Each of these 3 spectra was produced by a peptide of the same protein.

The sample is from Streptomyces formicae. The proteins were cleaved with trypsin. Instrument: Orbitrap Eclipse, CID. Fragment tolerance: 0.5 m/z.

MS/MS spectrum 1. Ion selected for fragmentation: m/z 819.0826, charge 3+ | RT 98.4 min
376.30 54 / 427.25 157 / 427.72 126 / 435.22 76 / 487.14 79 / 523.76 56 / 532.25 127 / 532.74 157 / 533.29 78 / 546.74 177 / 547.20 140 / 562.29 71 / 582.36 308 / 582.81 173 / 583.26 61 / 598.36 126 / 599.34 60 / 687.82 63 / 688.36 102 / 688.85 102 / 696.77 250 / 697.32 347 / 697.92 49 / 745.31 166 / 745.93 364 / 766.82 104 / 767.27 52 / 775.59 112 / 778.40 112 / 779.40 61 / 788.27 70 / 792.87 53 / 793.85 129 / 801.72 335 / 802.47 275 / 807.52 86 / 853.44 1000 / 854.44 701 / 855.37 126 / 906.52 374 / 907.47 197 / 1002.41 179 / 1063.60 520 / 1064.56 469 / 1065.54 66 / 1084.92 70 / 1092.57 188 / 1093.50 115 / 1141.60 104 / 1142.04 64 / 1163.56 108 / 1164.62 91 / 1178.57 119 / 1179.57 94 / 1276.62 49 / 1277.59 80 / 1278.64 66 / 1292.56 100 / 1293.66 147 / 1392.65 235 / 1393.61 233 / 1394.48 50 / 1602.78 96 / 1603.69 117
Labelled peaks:
b1 376.30
y7²⁺ 427.25
y3 435.22
y9²⁺ 532.74
b6²⁺ 546.74
b2 562.29
b7²⁺ 582.36
y4 598.36
y4 iso1 599.34
b9-H2O²⁺ 687.82
b9²⁺ 697.32
b10²⁺ 745.31
y13²⁺ 775.59
b4 778.40
b4 iso1 779.40
b11-H2O²⁺ 792.87
b11²⁺ 801.72
y7 853.44
y7 iso1 854.44
b5 906.52
b5 iso1 907.47
y9 1063.60
b6 1092.57
b6 iso1 1093.50
b7 1163.56
b7 iso1 1164.62
y10 1178.57
y10 iso1 1179.57
b8 1277.59
b8 iso1 1278.64
y11 1292.56
b9 1392.65
b9 iso1 1393.61
b11 1602.78
b11 iso1 1603.69
Best candidate: (tmtpro)-AWSEQWANDPLPGTYFLR
P(correct): 0.99

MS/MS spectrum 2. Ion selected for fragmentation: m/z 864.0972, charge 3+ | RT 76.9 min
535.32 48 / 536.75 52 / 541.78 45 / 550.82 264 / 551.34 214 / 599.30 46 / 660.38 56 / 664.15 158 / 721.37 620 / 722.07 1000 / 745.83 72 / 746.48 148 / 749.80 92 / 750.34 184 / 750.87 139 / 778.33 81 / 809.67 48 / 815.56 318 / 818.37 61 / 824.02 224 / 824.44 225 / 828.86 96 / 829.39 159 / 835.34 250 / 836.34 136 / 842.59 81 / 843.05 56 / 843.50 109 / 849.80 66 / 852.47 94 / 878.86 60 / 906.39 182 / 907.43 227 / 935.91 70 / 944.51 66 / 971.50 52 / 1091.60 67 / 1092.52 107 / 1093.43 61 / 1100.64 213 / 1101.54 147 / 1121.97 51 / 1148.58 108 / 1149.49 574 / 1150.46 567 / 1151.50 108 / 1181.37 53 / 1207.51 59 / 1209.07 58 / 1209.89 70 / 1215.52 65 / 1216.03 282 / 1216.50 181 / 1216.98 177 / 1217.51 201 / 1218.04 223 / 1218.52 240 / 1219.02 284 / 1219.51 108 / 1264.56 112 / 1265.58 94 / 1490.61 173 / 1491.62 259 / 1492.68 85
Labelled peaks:
y4 535.32
b8²⁺ 550.82
b9²⁺ 599.30
b10²⁺ 664.15
y5 or b11²⁺ 721.37
y13²⁺ 745.83
b12²⁺ 750.34
y6 778.33
y7-NH3 818.37
y7 835.34
y7 iso1 836.34
b13²⁺ 843.05
y8 906.39
b15²⁺ 907.43
b16²⁺ 935.91
b7 971.50
y9 1092.52
y9 iso1 1093.43
b8 1100.64
b8 iso1 1101.54
y10 1149.49
b20²⁺ 1209.07
y11 1264.56
y11 iso1 1265.58
y13 1490.61
Best candidate: (tmtpro)-ARPAAVTEPEDGWAGGWWSSR
P(correct): 0.99

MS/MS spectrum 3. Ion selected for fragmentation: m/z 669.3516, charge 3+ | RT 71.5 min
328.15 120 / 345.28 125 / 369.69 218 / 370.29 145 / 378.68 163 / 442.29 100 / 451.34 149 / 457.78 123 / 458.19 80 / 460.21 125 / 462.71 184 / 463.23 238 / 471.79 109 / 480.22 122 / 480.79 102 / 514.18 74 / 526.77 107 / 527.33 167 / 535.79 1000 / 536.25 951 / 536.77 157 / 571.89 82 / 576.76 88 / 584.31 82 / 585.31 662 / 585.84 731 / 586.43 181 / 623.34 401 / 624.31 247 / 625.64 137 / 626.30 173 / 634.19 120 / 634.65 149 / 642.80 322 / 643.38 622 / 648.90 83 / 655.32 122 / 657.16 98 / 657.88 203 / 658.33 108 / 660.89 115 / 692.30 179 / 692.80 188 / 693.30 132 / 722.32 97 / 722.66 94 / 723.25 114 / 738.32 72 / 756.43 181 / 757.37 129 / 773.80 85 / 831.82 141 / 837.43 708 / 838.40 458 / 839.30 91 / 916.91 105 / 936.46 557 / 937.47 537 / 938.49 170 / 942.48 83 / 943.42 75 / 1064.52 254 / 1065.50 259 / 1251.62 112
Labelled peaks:
y3-NH3 or b4²⁺ 328.15
y3 345.28
b5²⁺ 378.68
b1 442.29
y4 460.21
b6²⁺ 471.79
b7-H2O²⁺ 526.77
b7²⁺ 535.79
b3 584.31
b8²⁺ 585.31
y5 623.34
y10²⁺ 626.30
b9²⁺ 642.80
b4 655.32
b10²⁺ 692.30
y6 722.32
b5 756.43
b11²⁺ or y14-H2O²⁺ 773.80
y7 837.43
y7 iso1 838.40
y8 936.46
b6 942.48
y9 1064.52
Best candidate: (tmtpro)-HAAATWQVDVYDGLR
P(correct): 0.99

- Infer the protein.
  Secreted protein (KY5_6591c, A0A291QIR5).

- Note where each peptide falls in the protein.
  HAAATWQVDVYDGLR (97-111), AWSEQWANDPLPGTYFLR (143-160), ARPAAVTEPEDGWAGGWWSSR (209-229).

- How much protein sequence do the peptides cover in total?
  The protein has 264 residues and they cover 54 of them (20%).